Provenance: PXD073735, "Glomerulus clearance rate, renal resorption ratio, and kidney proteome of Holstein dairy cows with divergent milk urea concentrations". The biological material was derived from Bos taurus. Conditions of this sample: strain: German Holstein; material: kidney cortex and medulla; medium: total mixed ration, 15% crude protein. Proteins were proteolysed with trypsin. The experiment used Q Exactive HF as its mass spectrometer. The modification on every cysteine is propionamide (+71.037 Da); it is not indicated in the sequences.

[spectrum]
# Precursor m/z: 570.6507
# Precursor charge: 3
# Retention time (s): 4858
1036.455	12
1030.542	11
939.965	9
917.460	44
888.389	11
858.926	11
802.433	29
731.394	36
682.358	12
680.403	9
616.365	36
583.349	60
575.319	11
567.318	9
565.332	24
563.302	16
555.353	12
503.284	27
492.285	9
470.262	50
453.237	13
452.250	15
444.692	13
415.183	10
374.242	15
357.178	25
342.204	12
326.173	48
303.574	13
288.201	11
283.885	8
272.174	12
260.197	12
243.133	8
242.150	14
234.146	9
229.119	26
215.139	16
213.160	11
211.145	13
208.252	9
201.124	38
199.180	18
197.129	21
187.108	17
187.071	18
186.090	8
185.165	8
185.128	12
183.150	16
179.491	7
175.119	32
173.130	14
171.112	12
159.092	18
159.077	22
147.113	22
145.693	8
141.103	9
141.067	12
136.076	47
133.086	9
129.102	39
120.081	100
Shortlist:
#1 QLLDLPLDADLENLK, confident
Modified residues: none; Calculated monoisotopic mass: 1708.9247 Da; Precursor error: +3.2 ppm; Bonds covered: 12 of 14; Taxon: Bos taurus; Neutral mass: 1708.930 Da; Residues the ladder does not order: Q1-L2, L3-D4
Identified fragments: 129.10 y1-H2O, 147.11 y1, 242.15 b2, 260.20 y2, 326.17 internal-DLP, 342.20 internal-LLD, 357.18 internal-LEN, 374.24 y3, 415.18 internal-LDAD, 452.25 b4-H2O, 453.24 b4-NH3, 470.26 b4, 503.28 y4, 555.35 a5, 565.33 b5-H2O, 583.35 b5, 616.37 y5, 680.40 b6, 731.39 y6, 802.43 y7, 917.46 y8, 1030.54 y9